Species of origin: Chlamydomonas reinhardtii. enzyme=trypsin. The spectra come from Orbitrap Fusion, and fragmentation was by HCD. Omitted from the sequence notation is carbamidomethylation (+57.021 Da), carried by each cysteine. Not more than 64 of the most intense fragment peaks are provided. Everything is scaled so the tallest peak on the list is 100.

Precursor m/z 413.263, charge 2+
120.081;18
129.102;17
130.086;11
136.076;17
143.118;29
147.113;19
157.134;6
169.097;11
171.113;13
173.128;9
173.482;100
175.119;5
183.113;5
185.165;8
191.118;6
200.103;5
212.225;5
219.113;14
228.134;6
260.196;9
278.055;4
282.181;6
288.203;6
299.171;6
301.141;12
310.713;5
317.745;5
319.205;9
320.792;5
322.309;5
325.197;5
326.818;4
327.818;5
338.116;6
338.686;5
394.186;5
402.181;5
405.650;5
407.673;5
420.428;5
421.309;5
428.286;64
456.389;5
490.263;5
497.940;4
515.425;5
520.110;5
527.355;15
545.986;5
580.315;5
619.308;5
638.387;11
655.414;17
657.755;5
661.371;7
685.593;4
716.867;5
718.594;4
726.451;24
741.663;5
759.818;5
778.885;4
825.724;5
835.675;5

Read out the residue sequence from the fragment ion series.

Precursor m/z = 413.263, charge = 2+, neutral mass = 824.511 Da.

y series, reading in from the C-terminus, initial value water plus a proton (19.018):
y1 147.113: +128.095 = K
y2 260.196: +113.083 = L/I
y4 428.286: +168.090 = maybe A + P; order not shown
y5 527.355: +99.069 = V
y6 655.414: +128.059 = Q
y7 726.451: +71.037 = A
From the last y ion to the whole peptide (MH+): 99.07 = V

b ions: N-terminus first, starting mass one proton (1.007):
b2 171.113: +170.106 = maybe A + V, or G + L/I; order not shown
b3 299.171: +128.058 = Q

Putting the steps together: VAQV(168.090 Da)LK. This is not a full sequence. Leu and Ile weigh the same, so both are written L.

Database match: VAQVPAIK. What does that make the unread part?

- PA: calculated 168.090, observed 168.090
Calculated mass 824.512 Da; observed 824.511 Da.

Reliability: 99%
Annotated peaks:
- 428.286: y4
- 143.118: a2
- 726.451: y7
- 147.113: y1
- 129.102: y1-H2O
- 655.414: y6
- 527.355: y5
- 171.113: b2
- 130.086: y1-NH3
- 638.387: y6-NH3
- 260.196: y2
- 282.181: internal PAI
- 299.171: b3